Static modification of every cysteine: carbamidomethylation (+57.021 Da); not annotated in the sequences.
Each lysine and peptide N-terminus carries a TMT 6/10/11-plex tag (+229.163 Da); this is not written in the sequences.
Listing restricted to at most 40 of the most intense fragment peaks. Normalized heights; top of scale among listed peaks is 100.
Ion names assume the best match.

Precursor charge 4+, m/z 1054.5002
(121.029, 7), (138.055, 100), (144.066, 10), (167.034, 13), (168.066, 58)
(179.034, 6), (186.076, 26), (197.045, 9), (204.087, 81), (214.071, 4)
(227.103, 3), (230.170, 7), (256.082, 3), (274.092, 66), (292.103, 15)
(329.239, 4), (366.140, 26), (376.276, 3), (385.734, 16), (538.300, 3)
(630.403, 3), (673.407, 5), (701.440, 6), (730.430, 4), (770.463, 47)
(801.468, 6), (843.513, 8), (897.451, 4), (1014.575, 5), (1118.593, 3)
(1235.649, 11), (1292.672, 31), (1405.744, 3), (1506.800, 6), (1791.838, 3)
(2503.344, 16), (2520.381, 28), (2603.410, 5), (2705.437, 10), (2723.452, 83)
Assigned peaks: 538.30 y4; 897.45 y7; 1235.65 y10; 1292.67 y11; 1405.74 y12; 1506.80 y13; 329.24 b1; 730.43 b5; 801.47 b6; 1014.58 b8; 138.06 ox HexNAc fragment; 144.07 ox HexNAc fragment; 168.07 ox HexNAc-2H2O; 186.08 ox HexNAc-H2O; 204.09 ox HexNAc; 274.09 ox NeuAc-H2O; 292.10 ox NeuAc; 366.14 ox HexHexNAc; 2520.38 Y0; 2723.45 Y1; 230.17 cleaved tag
Putative peptide: VSVNTANVTLGPQLMEVTVYR plus an N-glycan near 1695 Da; its composition is open
Certainty: 90%
Observed mass: 4213.972 Da

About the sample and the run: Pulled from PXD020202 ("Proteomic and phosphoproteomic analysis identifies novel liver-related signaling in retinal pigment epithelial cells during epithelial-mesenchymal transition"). The sample material stems from Homo sapiens. Sample details: strain: hiPSC-derived retinal pigment epithelium (from IMR-90 fibroblast iPSCs); material: cells. Digestion: trypsin. Instrument | Q Exactive. Note that fragments of known charge are reported as if singly charged.